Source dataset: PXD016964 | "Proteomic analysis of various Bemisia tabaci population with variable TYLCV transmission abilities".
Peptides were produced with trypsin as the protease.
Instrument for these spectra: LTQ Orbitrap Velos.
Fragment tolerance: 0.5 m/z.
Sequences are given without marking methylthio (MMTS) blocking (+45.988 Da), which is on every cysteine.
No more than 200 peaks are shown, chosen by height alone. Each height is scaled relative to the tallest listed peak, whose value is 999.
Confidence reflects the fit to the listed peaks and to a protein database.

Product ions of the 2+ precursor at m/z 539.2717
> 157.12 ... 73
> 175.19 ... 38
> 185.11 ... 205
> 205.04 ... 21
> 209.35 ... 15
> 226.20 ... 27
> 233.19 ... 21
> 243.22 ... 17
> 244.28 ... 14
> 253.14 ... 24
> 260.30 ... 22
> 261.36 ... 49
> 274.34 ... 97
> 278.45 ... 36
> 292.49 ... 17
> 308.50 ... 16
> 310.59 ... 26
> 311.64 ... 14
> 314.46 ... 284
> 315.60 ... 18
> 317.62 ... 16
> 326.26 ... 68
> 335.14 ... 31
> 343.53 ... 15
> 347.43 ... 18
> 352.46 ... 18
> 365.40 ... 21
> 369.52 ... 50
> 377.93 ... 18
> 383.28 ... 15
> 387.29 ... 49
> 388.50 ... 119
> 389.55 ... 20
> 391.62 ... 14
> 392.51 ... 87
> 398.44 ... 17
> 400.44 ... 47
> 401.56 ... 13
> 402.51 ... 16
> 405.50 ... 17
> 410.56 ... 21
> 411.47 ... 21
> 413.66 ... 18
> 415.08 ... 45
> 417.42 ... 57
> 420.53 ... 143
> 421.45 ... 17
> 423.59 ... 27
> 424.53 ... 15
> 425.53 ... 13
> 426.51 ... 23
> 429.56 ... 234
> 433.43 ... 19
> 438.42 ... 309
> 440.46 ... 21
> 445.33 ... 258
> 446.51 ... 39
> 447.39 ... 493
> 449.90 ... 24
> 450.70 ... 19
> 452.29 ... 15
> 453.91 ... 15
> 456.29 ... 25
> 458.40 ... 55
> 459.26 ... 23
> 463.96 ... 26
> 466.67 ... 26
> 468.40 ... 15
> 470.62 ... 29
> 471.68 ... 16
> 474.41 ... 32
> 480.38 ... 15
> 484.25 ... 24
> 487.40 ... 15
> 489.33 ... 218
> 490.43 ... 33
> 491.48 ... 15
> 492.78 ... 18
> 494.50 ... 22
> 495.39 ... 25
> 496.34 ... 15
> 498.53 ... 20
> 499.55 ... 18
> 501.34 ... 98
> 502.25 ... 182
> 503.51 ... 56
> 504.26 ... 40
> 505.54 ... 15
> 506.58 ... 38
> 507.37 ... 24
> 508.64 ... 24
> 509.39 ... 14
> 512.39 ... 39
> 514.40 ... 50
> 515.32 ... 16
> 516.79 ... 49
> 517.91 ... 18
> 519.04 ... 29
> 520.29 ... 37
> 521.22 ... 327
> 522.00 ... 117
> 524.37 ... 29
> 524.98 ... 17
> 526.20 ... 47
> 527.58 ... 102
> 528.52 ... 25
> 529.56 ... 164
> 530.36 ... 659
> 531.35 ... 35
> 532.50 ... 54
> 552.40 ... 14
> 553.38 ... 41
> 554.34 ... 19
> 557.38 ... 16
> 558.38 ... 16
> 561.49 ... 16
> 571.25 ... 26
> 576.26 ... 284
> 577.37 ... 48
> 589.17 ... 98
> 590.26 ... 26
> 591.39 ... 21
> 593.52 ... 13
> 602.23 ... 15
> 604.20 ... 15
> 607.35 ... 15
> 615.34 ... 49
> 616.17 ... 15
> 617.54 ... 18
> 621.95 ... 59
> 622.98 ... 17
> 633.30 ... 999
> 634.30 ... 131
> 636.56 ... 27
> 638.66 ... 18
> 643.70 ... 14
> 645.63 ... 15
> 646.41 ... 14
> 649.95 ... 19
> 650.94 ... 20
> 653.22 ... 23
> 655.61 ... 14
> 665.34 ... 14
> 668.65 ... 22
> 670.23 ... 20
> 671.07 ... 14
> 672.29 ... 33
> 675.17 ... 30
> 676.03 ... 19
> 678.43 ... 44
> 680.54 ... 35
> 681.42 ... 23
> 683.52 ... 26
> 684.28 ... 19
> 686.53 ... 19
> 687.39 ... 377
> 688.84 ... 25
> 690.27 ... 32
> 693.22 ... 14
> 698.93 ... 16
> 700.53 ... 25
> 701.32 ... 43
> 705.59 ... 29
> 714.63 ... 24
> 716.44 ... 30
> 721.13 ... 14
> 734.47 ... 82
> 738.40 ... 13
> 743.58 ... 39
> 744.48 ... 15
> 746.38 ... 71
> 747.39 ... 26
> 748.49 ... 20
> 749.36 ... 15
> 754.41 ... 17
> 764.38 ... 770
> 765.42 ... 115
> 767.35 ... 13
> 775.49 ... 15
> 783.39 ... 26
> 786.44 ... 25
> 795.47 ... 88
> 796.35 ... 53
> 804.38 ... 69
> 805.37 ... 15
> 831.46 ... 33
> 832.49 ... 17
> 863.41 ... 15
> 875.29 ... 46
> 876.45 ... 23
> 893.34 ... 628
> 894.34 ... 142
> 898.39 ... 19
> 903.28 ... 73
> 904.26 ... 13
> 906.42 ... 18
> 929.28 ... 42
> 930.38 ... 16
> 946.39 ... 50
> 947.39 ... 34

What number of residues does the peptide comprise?
Peptide length = 10 residues.

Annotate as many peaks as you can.
y6 (633.30); y7 (764.38); parent-H2O++ (530.36); y8 (893.34); y8++ (447.39); y8-H2O++ (438.42); y5 (576.26); b4 (445.33); y4 (489.33); b2 (185.11); b5 (502.25); y8 13C (894.34); y6 13C (634.30); y7 13C (765.42); b6 (589.17); y2 (274.34); y7-H2O (746.38); b8 (804.38); y6-H2O (615.34); y5 13C (577.37); b4 13C (446.51); y1 (175.19); b7-H2O (672.29); y4 13C (490.43); b7 (690.27); b6 13C (590.26); b6-H2O (571.25); b5-H2O (484.25); b8 13C (805.37); y6-H2O 13C (616.17)

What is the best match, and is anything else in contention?
AIEMGSTNVR, 0.99

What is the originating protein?
Pyridoxal phosphate homeostasis protein (BEMITA_LOCUS13022, A0A9P0F993), residues 231 to 240.

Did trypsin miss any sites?
None present.

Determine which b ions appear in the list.
b2, b4, b5, b6, b7 and b8.